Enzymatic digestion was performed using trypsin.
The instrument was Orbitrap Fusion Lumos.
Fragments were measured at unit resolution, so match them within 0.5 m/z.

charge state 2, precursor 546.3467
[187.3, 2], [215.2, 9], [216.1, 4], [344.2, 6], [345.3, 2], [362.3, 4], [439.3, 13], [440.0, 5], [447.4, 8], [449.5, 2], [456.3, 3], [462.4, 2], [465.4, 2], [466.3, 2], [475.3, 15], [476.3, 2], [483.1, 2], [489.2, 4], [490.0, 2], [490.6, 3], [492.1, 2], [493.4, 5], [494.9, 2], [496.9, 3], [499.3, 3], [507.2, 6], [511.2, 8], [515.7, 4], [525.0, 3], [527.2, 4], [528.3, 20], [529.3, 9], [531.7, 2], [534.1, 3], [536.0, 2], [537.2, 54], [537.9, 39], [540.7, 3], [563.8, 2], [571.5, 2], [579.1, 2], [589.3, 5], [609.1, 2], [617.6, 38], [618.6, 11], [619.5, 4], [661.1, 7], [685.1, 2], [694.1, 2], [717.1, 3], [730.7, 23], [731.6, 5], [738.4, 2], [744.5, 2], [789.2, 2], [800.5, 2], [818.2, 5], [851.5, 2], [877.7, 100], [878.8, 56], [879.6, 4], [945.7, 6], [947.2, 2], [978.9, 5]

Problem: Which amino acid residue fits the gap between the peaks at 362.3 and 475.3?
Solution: The two peaks differ by 113.0; this matches leucine or isoleucine (L/I), residue mass 113.1.

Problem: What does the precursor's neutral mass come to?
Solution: 1090.679 Da; that is (m/z − 1.00728) times 2.

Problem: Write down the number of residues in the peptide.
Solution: The peptide is 9 residues long.

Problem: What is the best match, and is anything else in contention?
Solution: LTFLPFLIK (0.95)

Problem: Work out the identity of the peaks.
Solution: a2 187.3, b2 215.2, b3-H2O 344.2, b3 362.3, y7^2+ 439.3, b4 475.3, b4 M+1 476.3, precursor-H2O^2+ 537.2, y5 617.6, y5 M+1 618.6, y6 730.7, y6 M+1 731.6, y7 877.7, y7 M+1 878.8, b8 945.7

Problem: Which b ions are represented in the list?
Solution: b2, b3, b4 and b8.

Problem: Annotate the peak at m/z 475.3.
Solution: m/z 475.3: b4, the first 4 residues (LTFL), charge 1+.

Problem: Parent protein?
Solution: Dihydrolipoamide acetyltransferase component of pyruvate dehydrogenase complex (SELMODRAFT_82229, D8R0R1), residues 254 to 262 (shared; other genes: 1).